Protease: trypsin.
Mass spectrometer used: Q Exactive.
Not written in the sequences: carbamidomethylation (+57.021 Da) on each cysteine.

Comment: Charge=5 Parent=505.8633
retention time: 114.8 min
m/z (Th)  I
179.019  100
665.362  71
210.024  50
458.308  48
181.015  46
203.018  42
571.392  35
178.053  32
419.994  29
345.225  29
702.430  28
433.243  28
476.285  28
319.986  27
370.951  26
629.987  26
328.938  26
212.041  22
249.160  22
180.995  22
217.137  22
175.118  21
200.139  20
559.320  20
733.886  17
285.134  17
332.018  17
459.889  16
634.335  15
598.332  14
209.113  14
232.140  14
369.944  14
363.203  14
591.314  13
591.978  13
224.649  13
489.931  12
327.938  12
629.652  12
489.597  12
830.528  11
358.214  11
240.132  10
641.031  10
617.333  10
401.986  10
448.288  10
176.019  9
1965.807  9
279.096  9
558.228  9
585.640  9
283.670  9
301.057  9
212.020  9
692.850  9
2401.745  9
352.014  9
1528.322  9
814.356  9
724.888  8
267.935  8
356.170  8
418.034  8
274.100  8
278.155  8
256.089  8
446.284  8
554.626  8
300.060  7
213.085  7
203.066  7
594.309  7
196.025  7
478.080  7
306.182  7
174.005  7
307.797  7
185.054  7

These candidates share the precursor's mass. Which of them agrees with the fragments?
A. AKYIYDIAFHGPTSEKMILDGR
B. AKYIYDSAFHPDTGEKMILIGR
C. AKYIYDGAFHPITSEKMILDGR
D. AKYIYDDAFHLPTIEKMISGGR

AKYIYDSAFHPDTGEKMILIGR (B).

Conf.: 99%
Peak identities: 175.118 y1+, 200.139 b2+, 232.140 y2+, 345.225 y3+, 356.170 int. AFH, 358.214 int. MIL, 363.203 b3+, 448.288 a4+, 458.308 y4+, 476.285 b4+, 489.597 y13+++, 489.931 y13+++ 13C, 559.320 y10++, 571.392 y5+, 591.314 y16+++, 629.652 y17+++, 629.987 y17+++ 13C, 665.362 y12++, 702.430 y6+, 724.888 y13-H2O++, 733.886 y13++, 830.528 y7+